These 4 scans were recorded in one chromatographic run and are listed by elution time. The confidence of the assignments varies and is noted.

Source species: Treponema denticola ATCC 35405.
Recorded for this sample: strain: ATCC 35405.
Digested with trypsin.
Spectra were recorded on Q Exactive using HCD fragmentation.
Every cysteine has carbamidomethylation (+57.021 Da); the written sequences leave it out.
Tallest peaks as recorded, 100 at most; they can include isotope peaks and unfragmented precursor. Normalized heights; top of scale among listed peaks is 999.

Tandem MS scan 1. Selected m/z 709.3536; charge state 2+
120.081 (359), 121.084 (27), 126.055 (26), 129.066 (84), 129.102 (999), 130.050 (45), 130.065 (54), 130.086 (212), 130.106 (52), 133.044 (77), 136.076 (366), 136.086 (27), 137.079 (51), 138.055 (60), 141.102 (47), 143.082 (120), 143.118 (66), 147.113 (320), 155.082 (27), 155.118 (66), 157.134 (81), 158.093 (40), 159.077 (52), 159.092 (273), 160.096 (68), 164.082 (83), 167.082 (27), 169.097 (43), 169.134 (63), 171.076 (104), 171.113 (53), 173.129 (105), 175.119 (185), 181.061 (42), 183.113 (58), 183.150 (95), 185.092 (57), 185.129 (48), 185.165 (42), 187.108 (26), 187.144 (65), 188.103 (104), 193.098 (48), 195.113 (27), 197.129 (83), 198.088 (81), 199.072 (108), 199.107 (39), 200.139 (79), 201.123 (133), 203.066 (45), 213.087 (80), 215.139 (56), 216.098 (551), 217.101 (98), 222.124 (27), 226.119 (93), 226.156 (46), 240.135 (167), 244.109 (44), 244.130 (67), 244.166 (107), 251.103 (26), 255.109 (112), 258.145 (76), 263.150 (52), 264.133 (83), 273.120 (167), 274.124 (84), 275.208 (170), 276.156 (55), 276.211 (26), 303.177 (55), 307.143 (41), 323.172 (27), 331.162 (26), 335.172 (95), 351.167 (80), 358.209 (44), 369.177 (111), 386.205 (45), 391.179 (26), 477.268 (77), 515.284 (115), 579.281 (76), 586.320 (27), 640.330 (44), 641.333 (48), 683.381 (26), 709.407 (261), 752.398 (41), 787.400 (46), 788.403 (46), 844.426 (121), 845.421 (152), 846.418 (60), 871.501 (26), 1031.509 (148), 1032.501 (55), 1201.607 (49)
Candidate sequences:
1. NTGLWGFYSDKK picked at isotope +2, probability 0.99
Fragment ions: Imm-F = 120.081, Imm-F 13C = 121.084, y1-H2O = 129.102, y1-NH3 = 130.086, Imm-Y = 136.076, Imm-Y 13C = 137.079, y1 = 147.113, Imm-W = 159.092, Imm-W 13C = 160.096, a2 = 188.103, b2-H2O = 198.088, b2-NH3 = 199.072, b2 = 216.098, b2 13C = 217.101, b3-H2O = 255.109, b3 = 273.120, y2 = 275.208, y2 13C = 276.211, int(SDK) = 331.162, a4 = 358.209, b4-NH3 = 369.177, b4 = 386.205, int(WGF) = 391.179, y4 = 477.268, y5 = 640.330, y5 13C = 641.333, y6 = 787.400, y6 13C = 788.403, y7 = 844.426

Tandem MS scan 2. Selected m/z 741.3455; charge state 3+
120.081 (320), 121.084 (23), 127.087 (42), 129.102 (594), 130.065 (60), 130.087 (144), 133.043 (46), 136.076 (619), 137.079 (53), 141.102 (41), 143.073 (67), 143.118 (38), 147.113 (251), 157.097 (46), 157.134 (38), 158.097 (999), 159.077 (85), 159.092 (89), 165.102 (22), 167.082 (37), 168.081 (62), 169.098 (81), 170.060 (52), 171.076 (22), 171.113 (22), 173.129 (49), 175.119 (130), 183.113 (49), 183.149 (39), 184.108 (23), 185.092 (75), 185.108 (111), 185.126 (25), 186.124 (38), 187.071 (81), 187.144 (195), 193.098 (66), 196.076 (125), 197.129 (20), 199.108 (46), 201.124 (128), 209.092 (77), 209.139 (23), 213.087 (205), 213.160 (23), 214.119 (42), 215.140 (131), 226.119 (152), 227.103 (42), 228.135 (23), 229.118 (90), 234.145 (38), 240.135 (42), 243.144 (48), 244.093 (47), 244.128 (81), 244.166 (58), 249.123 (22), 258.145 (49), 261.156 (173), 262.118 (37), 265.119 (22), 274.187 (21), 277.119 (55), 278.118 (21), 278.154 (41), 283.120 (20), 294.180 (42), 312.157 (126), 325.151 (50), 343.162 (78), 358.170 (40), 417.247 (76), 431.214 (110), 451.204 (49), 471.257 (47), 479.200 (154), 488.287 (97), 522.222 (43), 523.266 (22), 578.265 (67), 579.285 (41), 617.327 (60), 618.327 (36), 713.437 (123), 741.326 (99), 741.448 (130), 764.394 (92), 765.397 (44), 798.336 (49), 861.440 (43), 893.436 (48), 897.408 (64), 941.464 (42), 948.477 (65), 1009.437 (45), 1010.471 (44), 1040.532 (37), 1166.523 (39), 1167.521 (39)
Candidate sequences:
1. [Delta:H(2)C(2)]-WGGTAHVSTENYEFEAGVNK, probability 0.30
Fragment ions: Imm-F = 120.081, Imm-F 13C = 121.084, y1-H2O = 129.102, y1-NH3 = 130.087, Imm-Y = 136.076, Imm-Y 13C = 137.079, y1 = 147.113, Imm-W = 159.092, a1 = 185.108, int(AGV) = 228.135, y2-H2O = 243.144, y2-NH3 = 244.128, y2 = 261.156, y4 = 417.247, y5-NH3 = 471.257, y5 = 488.287, y6 = 617.327, y6 13C = 618.327, y7 = 764.394, y7 13C = 765.397, y8 = 893.436, b11 = 1166.523, b11 13C = 1167.521

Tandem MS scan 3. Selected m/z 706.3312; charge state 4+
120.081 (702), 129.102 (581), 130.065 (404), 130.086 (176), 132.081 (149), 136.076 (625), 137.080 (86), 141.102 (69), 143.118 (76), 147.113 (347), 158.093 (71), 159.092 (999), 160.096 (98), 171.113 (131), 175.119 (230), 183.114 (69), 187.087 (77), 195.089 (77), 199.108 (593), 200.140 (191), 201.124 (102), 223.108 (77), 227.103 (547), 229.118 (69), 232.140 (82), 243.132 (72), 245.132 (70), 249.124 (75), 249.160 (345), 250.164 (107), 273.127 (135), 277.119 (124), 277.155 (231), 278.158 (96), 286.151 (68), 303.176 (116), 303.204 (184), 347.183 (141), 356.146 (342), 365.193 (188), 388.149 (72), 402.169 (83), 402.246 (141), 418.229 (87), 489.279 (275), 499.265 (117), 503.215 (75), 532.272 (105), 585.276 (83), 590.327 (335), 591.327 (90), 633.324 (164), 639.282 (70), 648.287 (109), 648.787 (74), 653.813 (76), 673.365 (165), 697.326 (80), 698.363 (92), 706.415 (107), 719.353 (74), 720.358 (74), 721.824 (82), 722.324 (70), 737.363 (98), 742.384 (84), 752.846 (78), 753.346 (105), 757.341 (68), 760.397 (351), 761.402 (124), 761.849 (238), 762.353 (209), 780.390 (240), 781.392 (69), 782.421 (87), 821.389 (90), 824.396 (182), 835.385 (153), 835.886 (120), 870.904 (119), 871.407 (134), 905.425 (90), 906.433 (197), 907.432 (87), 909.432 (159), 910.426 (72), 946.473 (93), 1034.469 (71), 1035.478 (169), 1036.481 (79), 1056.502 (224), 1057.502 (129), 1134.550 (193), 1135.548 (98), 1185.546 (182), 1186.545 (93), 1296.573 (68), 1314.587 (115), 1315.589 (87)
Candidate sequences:
1. NIHGYILGEHGDSEFAAWSM[Oxidation]TSVAGR picked at isotope +1, probability 0.99
Fragment ions: Imm-F = 120.081, Imm-Y = 136.076, Imm-Y 13C = 137.080, int(LG-CO) = 143.118, y1-NH3 = 158.093, Imm-W = 159.092, Imm-W 13C = 160.096, int(LG) = 171.113, y1 = 175.119, int(HG) = 195.089, a2 = 200.140, y2 = 232.140, int(EF-CO) = 249.124, int(YI-CO) = 249.160, int(YI-CO) 13C = 250.164, int(EF) = 277.119, int(YI) = 277.155, int(YI) 13C = 278.158, y3-NH3 = 286.151, y3 = 303.176, b3-H2O = 347.183, b3 = 365.193, y4 = 402.246, y5 = 489.279, b9^2+ = 499.265, b5 = 585.276, y6 = 590.327, y6 13C = 591.327, b12^2+ = 653.813, y7-CH4SO = 673.365, b13^2+ = 697.326, b6 = 698.363, y7-H2O = 719.353, y7-H2O 13C = 720.358, y7 = 737.363, b14-H2O^2+ = 752.846, b14-H2O^2+ 13C = 753.346, y8-CH4SO = 760.397, y8-CH4SO 13C = 761.402, b14^2+ = 761.849, b14^2+ 13C = 762.353, y8 = 824.396, b15^2+ = 835.385, b15^2+ 13C = 835.886, b16^2+ = 870.904, b16^2+ 13C = 871.407, y9-CH4SO = 946.473, b19-NH3^2+ = 1034.469

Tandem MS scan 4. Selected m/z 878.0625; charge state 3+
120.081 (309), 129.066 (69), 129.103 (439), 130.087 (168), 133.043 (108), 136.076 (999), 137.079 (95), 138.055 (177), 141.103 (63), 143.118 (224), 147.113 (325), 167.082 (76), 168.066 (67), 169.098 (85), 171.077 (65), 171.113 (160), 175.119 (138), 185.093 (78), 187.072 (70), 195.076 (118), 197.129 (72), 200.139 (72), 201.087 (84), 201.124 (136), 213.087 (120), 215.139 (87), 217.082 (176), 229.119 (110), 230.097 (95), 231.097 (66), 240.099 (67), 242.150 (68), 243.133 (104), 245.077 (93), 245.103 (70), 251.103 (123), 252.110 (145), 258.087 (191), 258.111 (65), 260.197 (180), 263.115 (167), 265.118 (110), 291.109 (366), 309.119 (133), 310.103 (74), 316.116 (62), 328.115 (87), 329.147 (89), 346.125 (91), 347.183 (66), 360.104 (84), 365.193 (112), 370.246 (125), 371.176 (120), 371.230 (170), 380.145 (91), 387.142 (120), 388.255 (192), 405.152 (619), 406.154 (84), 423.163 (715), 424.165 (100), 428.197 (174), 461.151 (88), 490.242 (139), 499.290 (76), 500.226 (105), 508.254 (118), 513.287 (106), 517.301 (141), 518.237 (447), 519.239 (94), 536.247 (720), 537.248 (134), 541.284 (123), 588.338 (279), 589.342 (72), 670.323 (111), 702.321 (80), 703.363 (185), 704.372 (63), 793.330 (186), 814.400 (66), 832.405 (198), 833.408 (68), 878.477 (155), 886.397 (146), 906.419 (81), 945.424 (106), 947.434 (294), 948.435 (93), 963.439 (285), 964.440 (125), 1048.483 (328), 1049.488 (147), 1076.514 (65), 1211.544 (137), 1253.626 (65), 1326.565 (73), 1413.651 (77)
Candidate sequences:
1. [Acetyl]-EHNIPCLGIETDYTDEDAEQLK, probability 0.90
Fragment ions: y1-H2O = 129.103, y1-NH3 = 130.087, Imm-C(cam) = 133.043, Imm-Y = 136.076, Imm-Y 13C = 137.079, int(LG-CO) = 143.118, y1 = 147.113, int(LG) = 171.113, int(DA) = 187.072, int(AE) = 201.087, int(ET-H2O) = 213.087, int(IE-CO) = 215.139, int(TD) = 217.082, int(ET) = 231.097, int(EQ-H2O) = 240.099, int(QL) = 242.150, int(IE) = 243.133, int(DE) = 245.077, int(HN) = 252.110, int(EQ) = 258.111, y2 = 260.197, int(YT) = 265.118, b2-H2O = 291.109, b2 = 309.119, int(EDA) = 316.116, int(ETD-H2O) = 328.115, int(AEQ) = 329.147, int(ETD) = 346.125, int(DED) = 360.104, int(HNI) = 365.193, y3-H2O = 370.246, int(IPC) = 371.176, y3-NH3 = 371.230, int(TDY) = 380.145, y3 = 388.255, b3-H2O = 405.152, b3-H2O 13C = 406.154, b3 = 423.163, b3 13C = 424.165, int(PCLG) = 428.197, int(TDED) = 461.151, y4-H2O = 499.290, a4 = 508.254, y4 = 517.301, b4-H2O = 518.237, b4-H2O 13C = 519.239, b4 = 536.247, b4 13C = 537.248, int(PCLGI) = 541.284, y5 = 588.338, y5 13C = 589.342, int(PCLGIE) = 670.323, b12-H2O^2+ = 702.321, y6 = 703.363, y6 13C = 704.372, b6 = 793.330, y7-H2O = 814.400, y7 = 832.405, y7 13C = 833.408, b7 = 906.419, b8-H2O = 945.424, y8 = 947.434, y8 13C = 948.435, b8 = 963.439, b8 13C = 964.440, y9 = 1048.483, y9 13C = 1049.488, b9 = 1076.514, y10 = 1211.544, y11 = 1326.565